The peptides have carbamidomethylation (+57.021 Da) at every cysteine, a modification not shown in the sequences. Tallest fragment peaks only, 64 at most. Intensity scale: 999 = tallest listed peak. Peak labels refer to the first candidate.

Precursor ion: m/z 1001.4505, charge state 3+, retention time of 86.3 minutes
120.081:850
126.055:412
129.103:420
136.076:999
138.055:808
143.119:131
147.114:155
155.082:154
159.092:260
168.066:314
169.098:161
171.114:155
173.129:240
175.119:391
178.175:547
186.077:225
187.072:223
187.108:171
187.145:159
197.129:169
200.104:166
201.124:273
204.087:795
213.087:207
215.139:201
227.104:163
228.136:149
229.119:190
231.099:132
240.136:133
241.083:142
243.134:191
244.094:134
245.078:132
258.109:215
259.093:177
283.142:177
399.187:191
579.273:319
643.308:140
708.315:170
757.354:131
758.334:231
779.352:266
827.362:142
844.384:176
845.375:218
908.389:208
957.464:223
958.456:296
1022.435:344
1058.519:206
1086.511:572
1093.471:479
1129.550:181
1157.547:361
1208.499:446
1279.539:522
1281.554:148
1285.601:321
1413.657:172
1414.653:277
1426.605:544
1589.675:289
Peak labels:
120.081,imm. F
136.076,imm. Y
159.092,imm. W
173.129,internal SL-CO
175.119,y1
187.072,internal AD
200.104,internal QA
201.124,internal SL
215.139,internal LE-CO
229.119,internal DL
243.134,internal LE
244.094,internal NE
245.078,internal Q(+0.98)D
258.109,internal ADA
579.273,y4
643.308,b5
708.315,y5
758.334,b6
779.352,y6
827.362,b7-H2O
845.375,b7
908.389,y7
958.456,b8
1022.435,y8
1058.519,a9
1086.511,b9
1093.471,y9
1129.550,a10
1157.547,b10
1208.499,y10
1279.539,y11
1285.601,b11
1413.657,b12
1414.653,b12 isotope
1426.605,y12
1589.675,y13
Interpretation: RQ(+0.98)DLEDSLQAQQYFADANEAQ(+0.98)SWMR
ID confidence: weak
Competing matches: RQDLEDSLQ(+0.98)AQQYFADANEAQ(+0.98)SWMR (very weak)
Observed mass: 3001.330 Da

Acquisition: The sample: organism: Mus musculus; material: brain; treatment: sialidase. Cleaved with trypsin. Setup: Orbitrap Fusion Lumos, HCD.